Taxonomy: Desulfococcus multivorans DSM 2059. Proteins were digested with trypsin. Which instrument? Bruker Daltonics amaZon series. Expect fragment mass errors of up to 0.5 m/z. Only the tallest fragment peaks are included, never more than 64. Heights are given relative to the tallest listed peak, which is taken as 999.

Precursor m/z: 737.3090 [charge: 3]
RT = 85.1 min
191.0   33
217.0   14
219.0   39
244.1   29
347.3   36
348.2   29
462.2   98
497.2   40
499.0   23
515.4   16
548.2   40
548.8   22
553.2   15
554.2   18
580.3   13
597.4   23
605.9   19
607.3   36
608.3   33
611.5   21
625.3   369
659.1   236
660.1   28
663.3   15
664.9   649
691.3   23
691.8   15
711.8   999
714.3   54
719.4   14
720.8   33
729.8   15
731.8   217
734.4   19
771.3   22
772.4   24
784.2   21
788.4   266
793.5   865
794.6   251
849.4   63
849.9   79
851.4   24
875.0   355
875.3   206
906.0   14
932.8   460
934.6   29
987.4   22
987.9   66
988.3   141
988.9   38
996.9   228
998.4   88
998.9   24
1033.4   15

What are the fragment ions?
y6 772.4, y9^2+ +VSH 548.2, y12^2+ +PDD 711.8, y13^2+ +Y 793.5, y14^2+ +Y 875.0, y15^2+ +D 932.8, y16^3+ +Q 664.9, b3 +AFQ 347.3, b4 +D 462.2, b5 +Y 625.3, b6 +Y 788.4, y16-H2O^2+ 987.4, b5-H2O 607.3, b6-NH3 771.3

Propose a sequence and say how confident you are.
AFQDYYPDDVSHC[+57.0215]YGC[+57.0215]GR
Confidence in the match: secure, 99%

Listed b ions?
b3, b4, b5 and b6.

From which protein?
Acyl-coenzyme A thioesterase THEM4 (dsmv_0026, S7U1Q3), residues 5 to 22.